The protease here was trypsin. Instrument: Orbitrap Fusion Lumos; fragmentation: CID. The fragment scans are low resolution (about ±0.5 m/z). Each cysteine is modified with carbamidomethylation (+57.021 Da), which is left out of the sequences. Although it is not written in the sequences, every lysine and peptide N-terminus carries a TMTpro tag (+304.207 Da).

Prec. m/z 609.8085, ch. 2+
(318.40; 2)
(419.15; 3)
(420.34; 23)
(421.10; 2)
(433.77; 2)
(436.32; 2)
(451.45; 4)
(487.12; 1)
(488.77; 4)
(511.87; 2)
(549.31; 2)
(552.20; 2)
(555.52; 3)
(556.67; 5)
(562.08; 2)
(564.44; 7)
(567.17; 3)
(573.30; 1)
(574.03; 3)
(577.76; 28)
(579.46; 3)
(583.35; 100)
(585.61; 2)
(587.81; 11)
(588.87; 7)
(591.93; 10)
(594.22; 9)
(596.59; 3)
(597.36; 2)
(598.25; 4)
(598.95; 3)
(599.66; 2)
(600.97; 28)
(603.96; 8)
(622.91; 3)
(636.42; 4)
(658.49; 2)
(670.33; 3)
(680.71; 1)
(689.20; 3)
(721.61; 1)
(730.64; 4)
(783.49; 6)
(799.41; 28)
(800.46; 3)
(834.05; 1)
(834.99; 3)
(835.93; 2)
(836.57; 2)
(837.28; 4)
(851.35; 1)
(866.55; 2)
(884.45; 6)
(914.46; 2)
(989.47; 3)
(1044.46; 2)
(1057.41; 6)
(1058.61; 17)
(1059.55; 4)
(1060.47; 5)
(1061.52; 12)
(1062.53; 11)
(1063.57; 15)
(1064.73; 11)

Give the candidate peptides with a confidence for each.
DYSLTCR
Chance of being right: 0.98
Other candidates: none

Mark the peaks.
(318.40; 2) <unassigned>
(419.15; 3) <y3-NH3>
(420.34; 23) <b1>
(421.10; 2) <unassigned>
(433.77; 2) <unassigned>
(436.32; 2) <unassigned>
(451.45; 4) <unassigned>
(487.12; 1) <unassigned>
(488.77; 4) <unassigned>
(511.87; 2) <unassigned>
(549.31; 2) <unassigned>
(552.20; 2) <unassigned>
(555.52; 3) <unassigned>
(556.67; 5) <unassigned>
(562.08; 2) <unassigned>
(564.44; 7) <unassigned>
(567.17; 3) <unassigned>
(573.30; 1) <unassigned>
(574.03; 3) <unassigned>
(577.76; 28) <unassigned>
(579.46; 3) <unassigned>
(583.35; 100) <b2>
(585.61; 2) <unassigned>
(587.81; 11) <unassigned>
(588.87; 7) <unassigned>
(591.93; 10) <unassigned>
(594.22; 9) <unassigned>
(596.59; 3) <unassigned>
(597.36; 2) <unassigned>
(598.25; 4) <unassigned>
(598.95; 3) <unassigned>
(599.66; 2) <unassigned>
(600.97; 28) <precursor-H2O 2+>
(603.96; 8) <unassigned>
(622.91; 3) <unassigned>
(636.42; 4) <y5>
(658.49; 2) <unassigned>
(670.33; 3) <b3>
(680.71; 1) <unassigned>
(689.20; 3) <unassigned>
(721.61; 1) <unassigned>
(730.64; 4) <unassigned>
(783.49; 6) <b4>
(799.41; 28) <y6>
(800.46; 3) <y6 isotope>
(834.05; 1) <unassigned>
(834.99; 3) <unassigned>
(835.93; 2) <unassigned>
(836.57; 2) <unassigned>
(837.28; 4) <unassigned>
(851.35; 1) <unassigned>
(866.55; 2) <b5-H2O>
(884.45; 6) <b5>
(914.46; 2) <unassigned>
(989.47; 3) <unassigned>
(1044.46; 2) <b6>
(1057.41; 6) <unassigned>
(1058.61; 17) <unassigned>
(1059.55; 4) <unassigned>
(1060.47; 5) <unassigned>
(1061.52; 12) <unassigned>
(1062.53; 11) <unassigned>
(1063.57; 15) <unassigned>
(1064.73; 11) <unassigned>

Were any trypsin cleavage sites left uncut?
Zero.